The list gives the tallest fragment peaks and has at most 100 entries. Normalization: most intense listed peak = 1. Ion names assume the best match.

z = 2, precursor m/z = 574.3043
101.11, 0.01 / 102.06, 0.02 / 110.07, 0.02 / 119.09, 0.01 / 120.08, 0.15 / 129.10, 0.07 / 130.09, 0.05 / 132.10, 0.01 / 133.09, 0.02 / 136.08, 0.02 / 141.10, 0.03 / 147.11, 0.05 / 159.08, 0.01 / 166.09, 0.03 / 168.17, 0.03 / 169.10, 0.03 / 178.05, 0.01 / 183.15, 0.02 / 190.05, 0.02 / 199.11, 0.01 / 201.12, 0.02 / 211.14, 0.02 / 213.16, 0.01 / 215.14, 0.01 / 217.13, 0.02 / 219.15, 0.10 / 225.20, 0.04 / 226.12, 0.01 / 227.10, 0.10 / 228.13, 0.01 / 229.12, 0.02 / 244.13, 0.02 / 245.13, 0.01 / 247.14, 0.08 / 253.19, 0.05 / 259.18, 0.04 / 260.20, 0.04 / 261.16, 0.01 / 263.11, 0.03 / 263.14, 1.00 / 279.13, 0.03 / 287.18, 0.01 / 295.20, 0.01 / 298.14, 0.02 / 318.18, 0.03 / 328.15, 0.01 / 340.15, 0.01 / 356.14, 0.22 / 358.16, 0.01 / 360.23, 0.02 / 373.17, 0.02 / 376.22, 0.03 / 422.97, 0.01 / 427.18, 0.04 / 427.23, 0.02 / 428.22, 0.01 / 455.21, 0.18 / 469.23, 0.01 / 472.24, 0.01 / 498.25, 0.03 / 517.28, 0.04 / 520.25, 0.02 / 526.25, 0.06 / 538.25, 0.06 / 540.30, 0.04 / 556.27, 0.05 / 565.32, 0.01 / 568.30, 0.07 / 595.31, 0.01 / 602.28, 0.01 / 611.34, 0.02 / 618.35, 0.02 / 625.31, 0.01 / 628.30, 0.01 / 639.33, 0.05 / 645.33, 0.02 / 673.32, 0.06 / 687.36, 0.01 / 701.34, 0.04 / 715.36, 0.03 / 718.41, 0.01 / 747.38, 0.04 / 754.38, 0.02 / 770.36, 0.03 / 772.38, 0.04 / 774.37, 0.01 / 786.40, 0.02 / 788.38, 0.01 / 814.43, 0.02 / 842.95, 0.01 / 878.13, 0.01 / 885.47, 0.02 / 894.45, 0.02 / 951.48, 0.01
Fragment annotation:
102.06	Imm-E
120.08	Imm-F
166.09	y1+
219.15	a2+
245.13	y2-H2O+
247.14	b2+
263.14	y2+
298.14	int. APE
318.18	b3+
356.14	int. PEE
376.22	y3+
427.18	int. APEE
455.21	int. PEEV
568.30	int. PEEVL
645.33	a6+
673.32	b6+
715.36	y6-H2O+
754.38	b7-H2O+
772.38	b7+
885.47	b8+
Candidates: {"FVAPEEVLPF": "confident"}
Bond coverage: 6 of 9
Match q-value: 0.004
From protein: Translation initiation factor eIF2B subunit beta (EIF2B2, P49770)
Position in protein: 288-297
Peptide ends: one end was not made by the enzyme

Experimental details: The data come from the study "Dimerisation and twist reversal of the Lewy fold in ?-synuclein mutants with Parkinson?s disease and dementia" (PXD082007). The sample was prepared from Homo sapiens. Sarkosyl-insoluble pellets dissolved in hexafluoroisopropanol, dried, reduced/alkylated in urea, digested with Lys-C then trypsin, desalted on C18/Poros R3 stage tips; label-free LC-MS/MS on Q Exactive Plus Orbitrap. Experimental condition: material: brain; extract: sarkosyl-insoluble fraction; method: label-free LC-MS/MS, Q Exactive Plus. The proteins were cleaved with trypsin. The data were collected using HCD fragmentation.